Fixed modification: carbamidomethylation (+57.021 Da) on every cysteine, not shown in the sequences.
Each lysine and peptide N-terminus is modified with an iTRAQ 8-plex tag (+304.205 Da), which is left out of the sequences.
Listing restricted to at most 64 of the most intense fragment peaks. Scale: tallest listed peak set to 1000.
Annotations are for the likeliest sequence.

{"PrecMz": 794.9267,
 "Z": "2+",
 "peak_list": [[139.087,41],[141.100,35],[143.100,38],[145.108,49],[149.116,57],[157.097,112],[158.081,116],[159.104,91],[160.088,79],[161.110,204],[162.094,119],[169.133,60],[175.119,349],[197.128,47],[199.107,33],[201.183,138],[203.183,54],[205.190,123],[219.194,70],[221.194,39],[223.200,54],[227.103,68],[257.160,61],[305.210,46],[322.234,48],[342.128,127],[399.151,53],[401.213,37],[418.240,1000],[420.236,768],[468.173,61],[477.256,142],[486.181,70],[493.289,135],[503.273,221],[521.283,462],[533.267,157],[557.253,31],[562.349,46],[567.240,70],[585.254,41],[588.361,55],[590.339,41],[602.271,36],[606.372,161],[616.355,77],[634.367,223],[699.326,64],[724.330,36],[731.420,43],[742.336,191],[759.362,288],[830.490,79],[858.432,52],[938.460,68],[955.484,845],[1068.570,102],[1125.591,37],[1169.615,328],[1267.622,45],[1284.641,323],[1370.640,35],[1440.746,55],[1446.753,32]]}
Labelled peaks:
y1 175.119
y4 418.240
y5 533.267
y7 759.362
y8 858.432
y9 955.484
y10 1068.570
y11 1169.615
b1 420.236
b2 521.283
b3 634.367
b4 731.420
b5 830.490
y2-NH3 257.160
y4-NH3 401.213
y7-NH3 742.336
y9-NH3 938.460
b2-H2O 503.273
b3-H2O 616.355
a2 493.289
a3 606.372
internal-PV-CO 169.133
internal-PV 197.128
internal-PE-CO 199.107
internal-PE 227.103
internal-PED 342.128
internal-PEDG 399.151
internal-PEDGS 486.181
internal-PEDGSV 585.254
cleaved tag 305.210
Peptide candidates:
  DTIPVPEDGSVR 99%
Calculated mass: 1587.8411 Da; Intensity explained: 71%; Backbone bonds with an ion: 8 of 11; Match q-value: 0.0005; Organism: Phaeodactylum tricornutum; Neutral mass: 1587.839 Da; Residues the ladder does not order: P6-E7, G9-V11

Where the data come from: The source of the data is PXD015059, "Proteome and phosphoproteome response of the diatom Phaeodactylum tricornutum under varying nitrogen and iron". Species of origin: Phaeodactylum tricornutum. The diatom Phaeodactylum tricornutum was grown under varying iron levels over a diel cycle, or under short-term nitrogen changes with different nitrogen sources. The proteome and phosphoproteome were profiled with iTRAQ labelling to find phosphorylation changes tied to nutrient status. Conditions of this sample: material: cells. The proteins were cleaved with trypsin. Mass spectrometer used: LTQ Orbitrap Velos.